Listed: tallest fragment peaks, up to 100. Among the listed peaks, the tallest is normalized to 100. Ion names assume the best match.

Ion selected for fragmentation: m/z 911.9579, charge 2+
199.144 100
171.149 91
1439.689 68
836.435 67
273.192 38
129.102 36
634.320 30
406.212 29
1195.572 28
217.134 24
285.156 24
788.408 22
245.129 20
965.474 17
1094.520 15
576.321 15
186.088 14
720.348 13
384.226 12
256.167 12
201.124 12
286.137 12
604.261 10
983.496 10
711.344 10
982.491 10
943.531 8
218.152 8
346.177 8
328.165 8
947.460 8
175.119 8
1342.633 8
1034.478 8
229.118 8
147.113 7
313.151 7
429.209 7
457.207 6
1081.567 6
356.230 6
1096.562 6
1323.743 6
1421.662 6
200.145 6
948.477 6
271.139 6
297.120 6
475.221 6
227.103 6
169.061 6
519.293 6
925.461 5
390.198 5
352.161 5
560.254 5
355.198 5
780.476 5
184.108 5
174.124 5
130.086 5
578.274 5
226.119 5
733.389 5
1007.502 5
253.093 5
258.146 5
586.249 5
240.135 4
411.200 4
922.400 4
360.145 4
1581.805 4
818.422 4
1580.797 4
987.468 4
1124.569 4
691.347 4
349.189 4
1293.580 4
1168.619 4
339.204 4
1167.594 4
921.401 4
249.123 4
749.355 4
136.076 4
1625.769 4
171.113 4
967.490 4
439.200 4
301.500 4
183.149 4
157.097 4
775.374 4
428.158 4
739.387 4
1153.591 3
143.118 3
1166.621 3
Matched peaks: y_1 (147.113); y_2 (218.152); y_3 (349.189); y_4 (406.212); y_5 (519.293); y_6 (576.321); y_7 (739.387); y_8 (836.435); y_9 (965.474); y_10 (1094.520); y_11 (1195.572); y_12 (1342.633); y_13 (1439.689); y_13++ (720.348); b_2 (199.144); b_3 (256.167); b_4 (384.226); b_9 (987.468); y_1-H2O (129.102); y_1-NH3 (130.086); y_2-NH3 (201.124); y_9-H2O (947.460); y_13-H2O (1421.662); y_13-H2O++ (711.344); y_14-H2O++ (775.374); a_2 (171.149); a_4 (356.230); internal-GI-CO (143.118); internal-VG (157.097); internal-GI (171.113); internal-GQ (186.088); internal-PF-CO (217.134); internal-QP (226.119); internal-EP (227.103); internal-PF (245.129); internal-FT (249.123); internal-VGQ (285.156); internal-PFT-H2O (328.165); internal-PFT (346.177); internal-PFTE (475.221); internal-PFTEE (604.261); Y immonium (136.076)
Possible sequences: {"VVGQPFTEEPYGIGMAK": 0.99}
PTMs: none; Theoretical neutral mass: 1821.8971 Da; Explained intensity: 66%; Bonds covered: 15 of 16; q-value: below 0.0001; From protein: Glutamate ABC transporter substrate-binding protein (OGH68_02860, A0ABY6I431); Residues: 245-261; Organism: Streptomyces peucetius; Neutral mass: 1821.901 Da

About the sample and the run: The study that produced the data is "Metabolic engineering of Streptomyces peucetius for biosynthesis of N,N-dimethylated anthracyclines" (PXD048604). Material from Streptomyces peucetius subsp. caesius was analysed. For digestion, trypsin was used. Precursors were fragmented using HCD; instrument: Q Exactive HF.